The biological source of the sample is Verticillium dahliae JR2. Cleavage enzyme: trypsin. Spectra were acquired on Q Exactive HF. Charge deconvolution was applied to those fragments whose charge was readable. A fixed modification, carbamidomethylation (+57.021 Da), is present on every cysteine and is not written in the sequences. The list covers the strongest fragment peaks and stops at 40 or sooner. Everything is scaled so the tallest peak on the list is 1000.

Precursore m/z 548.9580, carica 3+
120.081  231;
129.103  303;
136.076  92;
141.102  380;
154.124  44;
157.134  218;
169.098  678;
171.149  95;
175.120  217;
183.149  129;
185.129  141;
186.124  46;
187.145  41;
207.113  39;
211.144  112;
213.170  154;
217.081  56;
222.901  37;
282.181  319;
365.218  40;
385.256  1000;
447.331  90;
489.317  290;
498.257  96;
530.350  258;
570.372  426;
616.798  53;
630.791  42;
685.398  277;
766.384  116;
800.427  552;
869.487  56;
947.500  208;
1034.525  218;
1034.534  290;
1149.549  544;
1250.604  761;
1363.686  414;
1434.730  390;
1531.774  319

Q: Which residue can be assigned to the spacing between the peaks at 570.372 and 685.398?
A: The distance between the peaks is 115.026, which fits the residue mass of aspartate (D), 115.027.

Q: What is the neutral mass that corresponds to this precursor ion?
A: The value is 1643.852 Da, the product of (m/z − 1.00728) and 3.

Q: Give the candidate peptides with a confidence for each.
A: IPALTDSFDDGKPIR
ID confidence: 99%

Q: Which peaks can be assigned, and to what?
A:
| m/z | ion |
|---|---|
| 385.256 | y3 |
| 1250.604 | y11 |
| 169.098 | int PA |
| 800.427 | y7 |
| 1149.549 | y10 |
| 570.372 | y5 |
| 1363.686 | y12 |
| 1434.730 | y13 |
| 141.102 | int PA-CO |
| 282.181 | b3 |
| 1531.774 | y14 |
| 685.398 | y6 |
| 120.081 | Imm-F |
| 157.134 | int AL-CO |
| 1034.525 | y9 |
| 175.120 | y1 |
| 947.500 | y8 |
| 185.129 | int AL |
| 183.149 | a2 |
| 766.384 | y14++ |
| 211.144 | b2 |
| 498.257 | int PALTD |
| 217.081 | int TD |
| 616.798 | y11-H2O++ |
| 186.124 | int GK |

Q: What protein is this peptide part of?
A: Glutathione S-transferase GstA (BJF96_g10064, A0A2J8D5A3), residues 58 to 72.

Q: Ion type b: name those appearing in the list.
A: b2 and b3.

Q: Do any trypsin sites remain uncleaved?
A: Zero.

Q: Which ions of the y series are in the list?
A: y1, y3, y5, y6, y7, y8, y9, y10, y11, y12, y13 and y14.